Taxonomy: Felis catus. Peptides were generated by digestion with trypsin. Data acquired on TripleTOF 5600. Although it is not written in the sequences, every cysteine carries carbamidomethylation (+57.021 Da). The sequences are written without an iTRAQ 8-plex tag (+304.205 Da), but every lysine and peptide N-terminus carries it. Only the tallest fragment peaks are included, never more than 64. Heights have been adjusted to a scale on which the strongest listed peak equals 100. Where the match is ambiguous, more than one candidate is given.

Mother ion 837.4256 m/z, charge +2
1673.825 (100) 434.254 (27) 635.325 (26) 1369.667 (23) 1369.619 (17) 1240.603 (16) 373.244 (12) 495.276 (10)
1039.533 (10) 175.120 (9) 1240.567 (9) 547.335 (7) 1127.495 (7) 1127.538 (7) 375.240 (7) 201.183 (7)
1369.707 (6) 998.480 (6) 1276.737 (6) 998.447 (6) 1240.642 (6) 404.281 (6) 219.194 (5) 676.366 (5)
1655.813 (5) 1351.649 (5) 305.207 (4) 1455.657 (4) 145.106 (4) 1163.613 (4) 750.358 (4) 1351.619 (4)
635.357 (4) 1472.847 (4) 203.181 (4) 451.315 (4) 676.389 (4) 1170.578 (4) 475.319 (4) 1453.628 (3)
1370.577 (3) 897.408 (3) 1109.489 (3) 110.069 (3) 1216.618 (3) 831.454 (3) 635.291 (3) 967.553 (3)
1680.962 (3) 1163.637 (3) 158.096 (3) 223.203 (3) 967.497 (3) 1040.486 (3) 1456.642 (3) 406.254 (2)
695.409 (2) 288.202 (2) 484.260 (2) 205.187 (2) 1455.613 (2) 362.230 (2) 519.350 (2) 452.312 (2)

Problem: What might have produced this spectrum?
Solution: EIETFDMESLR [99%]

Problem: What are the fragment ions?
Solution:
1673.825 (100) [?] 434.254 (27) [b1] 635.325 (26) [y5] 1369.667 (23) [?] 1369.619 (17) [?] 1240.603 (16) [y10] 373.244 (12) [?] 495.276 (10) [?]
1039.533 (10) [b6] 175.120 (9) [y1] 1240.567 (9) [?] 547.335 (7) [b2] 1127.495 (7) [y9] 1127.538 (7) [?] 375.240 (7) [y3] 201.183 (7) [?]
1369.707 (6) [?] 998.480 (6) [?] 1276.737 (6) [?] 998.447 (6) [y8] 1240.642 (6) [?] 404.281 (6) [?] 219.194 (5) [?] 676.366 (5) [?]
1655.813 (5) [?] 1351.649 (5) [?] 305.207 (4) [?] 1455.657 (4) [?] 145.106 (4) [?] 1163.613 (4) [?] 750.358 (4) [y6] 1351.619 (4) [?]
635.357 (4) [?] 1472.847 (4) [?] 203.181 (4) [?] 451.315 (4) [?] 676.389 (4) [b3] 1170.578 (4) [b7] 475.319 (4) [?] 1453.628 (3) [?]
1370.577 (3) [?] 897.408 (3) [y7] 1109.489 (3) [y9-H2O] 110.069 (3) [?] 1216.618 (3) [?] 831.454 (3) [?] 635.291 (3) [?] 967.553 (3) [?]
1680.962 (3) [?] 1163.637 (3) [?] 158.096 (3) [y1-NH3] 223.203 (3) [?] 967.497 (3) [?] 1040.486 (3) [?] 1456.642 (3) [?] 406.254 (2) [a1]
695.409 (2) [?] 288.202 (2) [y2] 484.260 (2) [?] 205.187 (2) [?] 1455.613 (2) [?] 362.230 (2) [?] 519.350 (2) [a2] 452.312 (2) [?]

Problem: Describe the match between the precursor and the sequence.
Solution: The mass error is +4.9 ppm, as the calculated m/z is 837.4215.

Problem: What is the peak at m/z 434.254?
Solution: The signal at m/z 434.254 is annotated b1: the first residue (E), charge 1+.

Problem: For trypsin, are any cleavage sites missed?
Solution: No missed cleavages.

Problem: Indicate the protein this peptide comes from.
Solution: Serine/threonine-protein kinase TAO3 (TAOK3, A0ABI7Z9D4), residues 871 to 881.